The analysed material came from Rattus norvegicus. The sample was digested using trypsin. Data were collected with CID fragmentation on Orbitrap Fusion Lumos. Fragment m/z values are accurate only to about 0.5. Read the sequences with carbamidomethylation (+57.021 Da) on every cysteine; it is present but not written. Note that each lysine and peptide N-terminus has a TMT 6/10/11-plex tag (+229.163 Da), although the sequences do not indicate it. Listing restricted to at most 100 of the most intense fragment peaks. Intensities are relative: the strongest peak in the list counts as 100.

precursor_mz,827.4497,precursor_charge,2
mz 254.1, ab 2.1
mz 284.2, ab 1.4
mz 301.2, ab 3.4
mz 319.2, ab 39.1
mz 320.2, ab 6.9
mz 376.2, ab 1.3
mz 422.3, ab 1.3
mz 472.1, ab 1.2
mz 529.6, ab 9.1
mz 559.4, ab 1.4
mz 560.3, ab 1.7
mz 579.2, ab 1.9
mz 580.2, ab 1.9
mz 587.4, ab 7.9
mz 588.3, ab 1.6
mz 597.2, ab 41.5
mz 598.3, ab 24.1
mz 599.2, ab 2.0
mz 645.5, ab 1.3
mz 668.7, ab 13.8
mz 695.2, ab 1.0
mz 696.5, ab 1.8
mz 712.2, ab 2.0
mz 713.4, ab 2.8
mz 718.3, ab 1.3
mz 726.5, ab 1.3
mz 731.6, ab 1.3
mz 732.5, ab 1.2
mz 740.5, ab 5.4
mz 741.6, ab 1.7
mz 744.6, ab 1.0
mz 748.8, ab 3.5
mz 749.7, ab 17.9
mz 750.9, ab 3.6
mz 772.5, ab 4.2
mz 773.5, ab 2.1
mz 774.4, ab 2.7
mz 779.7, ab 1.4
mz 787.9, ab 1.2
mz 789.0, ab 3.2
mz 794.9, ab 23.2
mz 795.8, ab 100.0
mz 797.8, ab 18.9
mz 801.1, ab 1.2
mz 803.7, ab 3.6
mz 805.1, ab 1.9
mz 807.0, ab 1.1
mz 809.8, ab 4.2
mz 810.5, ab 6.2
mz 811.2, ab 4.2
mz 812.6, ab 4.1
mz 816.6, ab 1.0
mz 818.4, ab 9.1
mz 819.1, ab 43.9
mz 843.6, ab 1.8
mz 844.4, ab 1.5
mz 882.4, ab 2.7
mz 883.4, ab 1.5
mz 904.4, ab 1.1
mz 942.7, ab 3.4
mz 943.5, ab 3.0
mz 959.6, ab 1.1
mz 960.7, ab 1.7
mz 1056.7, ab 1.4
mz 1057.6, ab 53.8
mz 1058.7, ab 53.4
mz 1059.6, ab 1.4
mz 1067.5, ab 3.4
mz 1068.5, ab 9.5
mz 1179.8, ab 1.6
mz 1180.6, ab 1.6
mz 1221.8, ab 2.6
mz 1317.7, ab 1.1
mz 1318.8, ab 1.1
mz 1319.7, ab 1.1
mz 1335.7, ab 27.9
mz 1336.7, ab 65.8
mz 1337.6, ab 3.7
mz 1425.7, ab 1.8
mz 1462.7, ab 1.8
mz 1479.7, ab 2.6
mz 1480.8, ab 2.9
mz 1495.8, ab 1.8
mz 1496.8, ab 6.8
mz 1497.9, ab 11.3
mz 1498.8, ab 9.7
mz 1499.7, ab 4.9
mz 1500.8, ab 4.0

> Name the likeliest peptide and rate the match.
KGQAVDYDGSR
Estimated confidence: 99%

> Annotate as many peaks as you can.
y3-H2O = 301.2; y3 = 319.2; b6^2 = 529.6; b1 = 587.4; b1+i = 588.3; y5 = 597.2; b8^2 = 668.7; b10^2 = 740.5; b3 = 772.5; b3+i = 773.5; y7 = 811.2; prec-H2O^2 = 818.4; y8 = 882.4; y8+i = 883.4; b5 = 942.7; b6 = 1057.6; y10 = 1067.5; b8 = 1335.7; b10 = 1479.7; b10+i = 1480.8

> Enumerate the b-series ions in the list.
b1, b3, b5, b6, b8 and b10.

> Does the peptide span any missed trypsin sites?
Missed cleavages: 1; C-terminal to K1.

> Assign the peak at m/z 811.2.
Assignment for m/z 811.2: y7, i.e. the last 7 residues (VDYDGSR), charge 1+.

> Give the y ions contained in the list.
y3, y5, y7, y8 and y10.